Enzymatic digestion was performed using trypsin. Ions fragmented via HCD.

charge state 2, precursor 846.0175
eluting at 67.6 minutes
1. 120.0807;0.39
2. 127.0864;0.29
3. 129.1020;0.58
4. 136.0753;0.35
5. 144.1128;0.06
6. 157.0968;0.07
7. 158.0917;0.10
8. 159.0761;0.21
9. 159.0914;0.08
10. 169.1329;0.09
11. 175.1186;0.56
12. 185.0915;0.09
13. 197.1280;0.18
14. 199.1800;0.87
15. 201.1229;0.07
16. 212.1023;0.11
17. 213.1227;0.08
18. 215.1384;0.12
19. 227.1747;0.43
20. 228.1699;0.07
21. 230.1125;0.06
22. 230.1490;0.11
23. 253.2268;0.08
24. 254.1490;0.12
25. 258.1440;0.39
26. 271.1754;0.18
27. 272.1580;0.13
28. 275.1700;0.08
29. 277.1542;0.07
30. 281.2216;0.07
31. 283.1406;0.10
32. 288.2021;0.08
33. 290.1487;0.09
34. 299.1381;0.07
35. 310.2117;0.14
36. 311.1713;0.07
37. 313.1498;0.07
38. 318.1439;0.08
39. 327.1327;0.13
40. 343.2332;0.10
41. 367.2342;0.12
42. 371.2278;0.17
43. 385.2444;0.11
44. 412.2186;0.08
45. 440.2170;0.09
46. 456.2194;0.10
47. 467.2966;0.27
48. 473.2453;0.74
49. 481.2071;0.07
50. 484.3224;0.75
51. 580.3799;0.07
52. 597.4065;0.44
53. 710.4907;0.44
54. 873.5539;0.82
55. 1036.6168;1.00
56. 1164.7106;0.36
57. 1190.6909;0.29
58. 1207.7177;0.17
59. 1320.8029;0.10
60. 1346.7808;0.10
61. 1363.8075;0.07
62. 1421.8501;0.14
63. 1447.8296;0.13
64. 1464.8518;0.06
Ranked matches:
1) LITGVK[+43.0058]YYILPVIR, probability 0.90
Modifications: carbamylation on K6
Formula: C82H135N19O19
Explained intensity: 64%
Cleavages seen: 9 of 13
Precursor neutral mass: 1690.020 Da
Marked peaks:
1. 120.0807;0.39 <none>
2. 127.0864;0.29 <none>
3. 129.1020;0.58 <internal-GV-CO>
4. 136.0753;0.35 <Y immonium>
5. 144.1128;0.06 <none>
6. 157.0968;0.07 <internal-GV>
7. 158.0917;0.10 <y1-NH3>
8. 159.0761;0.21 <internal-TG>
9. 159.0914;0.08 <none>
10. 169.1329;0.09 <internal-PV-CO>
11. 175.1186;0.56 <y1>
12. 185.0915;0.09 <none>
13. 197.1280;0.18 <internal-PV>
14. 199.1800;0.87 <a2>
15. 201.1229;0.07 <none>
16. 212.1023;0.11 <none>
17. 213.1227;0.08 <none>
18. 215.1384;0.12 <internal-IT>
19. 227.1747;0.43 <b2>
20. 228.1699;0.07 <none>
21. 230.1125;0.06 <none>
22. 230.1490;0.11 <none>
23. 253.2268;0.08 <none>
24. 254.1490;0.12 <internal-ITG-H2O>
25. 258.1440;0.39 <internal-TGV>
26. 271.1754;0.18 <y2-NH3>
27. 272.1580;0.13 <internal-ITG>
28. 275.1700;0.08 <none>
29. 277.1542;0.07 <internal-YI>
30. 281.2216;0.07 <none>
31. 283.1406;0.10 <none>
32. 288.2021;0.08 <y2>
33. 290.1487;0.09 <none>
34. 299.1381;0.07 <internal-YY-CO>
35. 310.2117;0.14 <b3-H2O>
36. 311.1713;0.07 <none>
37. 313.1498;0.07 <none>
38. 318.1439;0.08 <none>
39. 327.1327;0.13 <internal-YY>
40. 343.2332;0.10 <none>
41. 367.2342;0.12 <b4-H2O>
42. 371.2278;0.17 <internal-ITGV>
43. 385.2444;0.11 <b4>
44. 412.2186;0.08 <none>
45. 440.2170;0.09 <internal-YYI>
46. 456.2194;0.10 <none>
47. 467.2966;0.27 <y4-NH3>
48. 473.2453;0.74 <none>
49. 481.2071;0.07 <none>
50. 484.3224;0.75 <none>
51. 580.3799;0.07 <y5-NH3>
52. 597.4065;0.44 <y5>
53. 710.4907;0.44 <y6>
54. 873.5539;0.82 <y7>
55. 1036.6168;1.00 <y8>
56. 1164.7106;0.36 <none>
57. 1190.6909;0.29 <none>
58. 1207.7177;0.17 <none>
59. 1320.8029;0.10 <none>
60. 1346.7808;0.10 <y11-NH3>
61. 1363.8075;0.07 <y11>
62. 1421.8501;0.14 <none>
63. 1447.8296;0.13 <y12-NH3>
64. 1464.8518;0.06 <y12>